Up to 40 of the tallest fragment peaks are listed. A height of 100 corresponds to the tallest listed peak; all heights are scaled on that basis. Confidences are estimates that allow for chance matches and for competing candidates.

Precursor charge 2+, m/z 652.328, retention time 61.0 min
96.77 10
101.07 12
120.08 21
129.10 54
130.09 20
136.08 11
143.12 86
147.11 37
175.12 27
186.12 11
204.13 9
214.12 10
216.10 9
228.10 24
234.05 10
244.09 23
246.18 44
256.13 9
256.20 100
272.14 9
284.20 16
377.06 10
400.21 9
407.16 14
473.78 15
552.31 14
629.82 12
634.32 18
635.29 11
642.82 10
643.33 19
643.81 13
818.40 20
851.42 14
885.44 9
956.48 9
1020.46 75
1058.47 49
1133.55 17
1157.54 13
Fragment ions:
* 147.11 = y1 +K
* 246.18 = y2 +V
* 818.40 = y7
* 1020.46 = y9 +SD
* 1133.55 = y10 +L
* 284.20 = b2 +(cam)-LL
* 1058.47 = b9
* 1157.54 = b10 +V
* 129.10 = y1-18
* 130.09 = y1-17
* 143.12 = a1
* 256.20 = a2
* 643.33 = p-18^2+
* 643.81 = p-17^2+
* 272.14 = internal RD
Best candidate: (cam)-LLSDGERDDVK
Match confidence: 0.80
Competing matches: none in contention
Observed mass: 1302.641 Da

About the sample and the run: Sample details: organism: Synechococcus; treatment: cyanophage infection. The sample was digested using trypsin. Instrument and fragmentation method: Q Exactive, HCD.